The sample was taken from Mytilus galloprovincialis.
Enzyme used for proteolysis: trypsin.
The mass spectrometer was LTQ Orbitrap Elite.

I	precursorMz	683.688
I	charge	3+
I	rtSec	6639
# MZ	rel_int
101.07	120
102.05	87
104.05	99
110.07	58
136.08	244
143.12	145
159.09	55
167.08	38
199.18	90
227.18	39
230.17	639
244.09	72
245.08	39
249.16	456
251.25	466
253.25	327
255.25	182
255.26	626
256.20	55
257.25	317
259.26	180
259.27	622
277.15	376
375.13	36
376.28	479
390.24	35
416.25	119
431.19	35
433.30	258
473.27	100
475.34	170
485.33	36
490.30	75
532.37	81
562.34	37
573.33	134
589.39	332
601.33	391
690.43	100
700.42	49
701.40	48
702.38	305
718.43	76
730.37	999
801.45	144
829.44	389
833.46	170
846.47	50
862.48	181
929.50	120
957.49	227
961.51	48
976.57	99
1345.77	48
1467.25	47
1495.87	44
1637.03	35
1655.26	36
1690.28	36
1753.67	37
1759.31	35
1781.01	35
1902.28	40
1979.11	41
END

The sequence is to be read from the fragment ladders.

The precursor m/z of 683.688 at charge 3+ translates to a neutral mass of 2048.042 Da.

The y-ion series, read from the C-terminus, with a start of 19.018 (water plus a proton):
y1 376.28: +357.26 = K(+229.16)
y2 475.34: +99.06 = V
y3 589.39: +114.05 = N
y4 718.43: +129.04 = E
y5 833.46: +115.03 = D
y6 961.51: +128.05 = Q
Final y -> MH+: 1087.54 = a gap of unknown composition

b ladder as read from the N-terminus, with a proton (1.007) as the base:
b1 416.25: +415.24 = W with the terminal +229.16
b2 473.27: +57.02 = G
b3 601.33: +128.06 = Q
b4 730.37: +129.04 = E
b5 829.44: +99.07 = V
b6 957.49: +128.05 = Q

From b 957.49, y 961.51 and the neutral mass: 131.06 = M

The sequence assigned to this spectrum is [+229.1629]-WGQEVQMQDENVK[+229.1629], and its computed mass is 2048.040 Da.

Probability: 0.99
Labelled peaks: 101.07 is Imm-Q, 102.05 is Imm-E, 104.05 is Imm-M, 159.09 is Imm-W, 230.17 is whole tag, 375.13 is MQD internal, 376.28 is y1, 416.25 is b1, 473.27 is b2, 475.34 is y2, 573.33 is a3, 589.39 is y3, 601.33 is b3, 700.42 is y4-H2O, 701.40 is y4-NH3, 702.38 is a4, 718.43 is y4, 730.37 is b4, 801.45 is a5, 829.44 is b5, 833.46 is y5, 929.50 is a6, 957.49 is b6, 961.51 is y6